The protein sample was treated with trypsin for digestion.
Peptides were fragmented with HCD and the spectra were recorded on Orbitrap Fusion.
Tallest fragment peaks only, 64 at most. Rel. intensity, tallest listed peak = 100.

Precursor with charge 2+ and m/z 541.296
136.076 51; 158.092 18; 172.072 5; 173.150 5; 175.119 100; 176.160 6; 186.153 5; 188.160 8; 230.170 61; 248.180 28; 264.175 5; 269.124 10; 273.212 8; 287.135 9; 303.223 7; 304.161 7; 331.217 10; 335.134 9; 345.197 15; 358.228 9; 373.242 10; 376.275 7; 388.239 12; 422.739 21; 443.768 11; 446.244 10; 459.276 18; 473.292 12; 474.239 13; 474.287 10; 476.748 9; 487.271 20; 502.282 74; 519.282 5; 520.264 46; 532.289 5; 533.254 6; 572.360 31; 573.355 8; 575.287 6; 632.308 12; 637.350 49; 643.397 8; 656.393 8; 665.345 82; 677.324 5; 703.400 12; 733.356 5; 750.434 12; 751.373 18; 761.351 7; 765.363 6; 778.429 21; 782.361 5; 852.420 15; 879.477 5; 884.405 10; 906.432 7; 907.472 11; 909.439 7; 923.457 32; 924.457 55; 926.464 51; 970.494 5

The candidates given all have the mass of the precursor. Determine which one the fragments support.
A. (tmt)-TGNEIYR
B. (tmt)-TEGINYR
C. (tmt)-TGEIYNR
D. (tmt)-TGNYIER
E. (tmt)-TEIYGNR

D: (tmt)-TGNYIER.

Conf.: secure, 99%
Peak assignments:
175.119  y1
304.161  y2
751.373  y6
331.217  b1
388.239  b2
502.282  b3
665.345  b4
778.429  b5
907.472  b6
158.092  y1-NH3
287.135  y2-NH3
677.324  y5-NH3
733.356  y6-H2O
303.223  a1
474.287  a3
637.350  a4
750.434  a5
879.477  a6
532.289  prec-H2O^2
335.134  GNY internal
136.076  imm. Y
230.170  cleaved tag